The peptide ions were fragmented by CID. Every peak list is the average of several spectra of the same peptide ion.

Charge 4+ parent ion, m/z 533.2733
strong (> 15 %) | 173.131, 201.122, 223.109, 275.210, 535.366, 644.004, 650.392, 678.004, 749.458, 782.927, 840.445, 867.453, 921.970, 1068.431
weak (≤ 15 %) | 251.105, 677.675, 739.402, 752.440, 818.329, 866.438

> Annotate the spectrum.
* 275.21 = y2
* 535.37 = y4
* 650.39 = y5
* 749.46 = y6
* 739.40 = y13++
* 782.93 = y14++
* 840.45 = y15++
* 921.97 = y16++
* 644.00 = y17+++
* 677.68 = y18+++
* 201.12 = b2
* 173.13 = a2
* 223.11 = internal SY-CO
* 251.11 = internal SY
* 678.00 = y18+++ isotope

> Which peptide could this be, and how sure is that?
VTSYDSGRTADDIVDFIKK
Confidence: 99%

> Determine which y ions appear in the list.
y2, y4, y5, y6, y13, y14, y15, y16, y17 and y18.

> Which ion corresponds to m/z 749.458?
Identity of m/z 749.458: y6 - the last 6 residues (VDFIKK), charge 1+.

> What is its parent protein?
Protein disulfide-isomerase (PDI, P52588), residues 464 to 482.

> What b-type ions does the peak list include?
b2.